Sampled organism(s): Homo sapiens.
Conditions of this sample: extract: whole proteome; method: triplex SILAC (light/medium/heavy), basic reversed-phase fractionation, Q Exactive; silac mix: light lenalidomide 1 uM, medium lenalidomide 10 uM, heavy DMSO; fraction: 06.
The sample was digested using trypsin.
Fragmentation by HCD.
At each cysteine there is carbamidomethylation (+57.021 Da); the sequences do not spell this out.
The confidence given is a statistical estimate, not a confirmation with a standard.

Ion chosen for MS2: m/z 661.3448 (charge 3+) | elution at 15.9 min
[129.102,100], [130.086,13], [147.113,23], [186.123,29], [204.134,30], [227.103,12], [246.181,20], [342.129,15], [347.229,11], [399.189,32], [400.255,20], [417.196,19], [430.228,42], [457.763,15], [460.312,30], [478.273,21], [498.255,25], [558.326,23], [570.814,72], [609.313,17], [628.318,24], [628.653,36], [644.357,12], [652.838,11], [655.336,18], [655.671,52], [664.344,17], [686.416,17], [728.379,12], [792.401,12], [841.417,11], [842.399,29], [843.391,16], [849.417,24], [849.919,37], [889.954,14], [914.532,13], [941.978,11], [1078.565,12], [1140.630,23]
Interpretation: VGKNEQGEPEDLKKPEGK
Match probability: 99%
Formula: C84H140N24O31 | Calculated monoisotopic mass: 1981.0116 Da | Mass error: +0.5 ppm | Explained intensity: 74% | Protein: E3 ubiquitin-protein ligase RNF213 (RNF213, Q63HN8) | Location: 328-345 | Neutral mass: 1981.013 Da
Ion assignments:
129.102,a2
130.086,y1-NH3
147.113,y1
186.123,y2-H2O
204.134,y2
227.103,internal-EP
342.129,internal-PED
400.255,y7^2
430.228,y4
457.763,y8^2
558.326,y5
570.814,y10^2
609.313,y16^3
628.318,y17^3
628.653,y17^3 M+1
655.336,precursor-H2O^3
655.671,precursor-NH3^3
686.416,y6
792.401,y14^2
842.399,b8
849.417,y15^2
849.919,y15^2 M+1
889.954,b16^2
914.532,y8
941.978,y17^2
1140.630,y10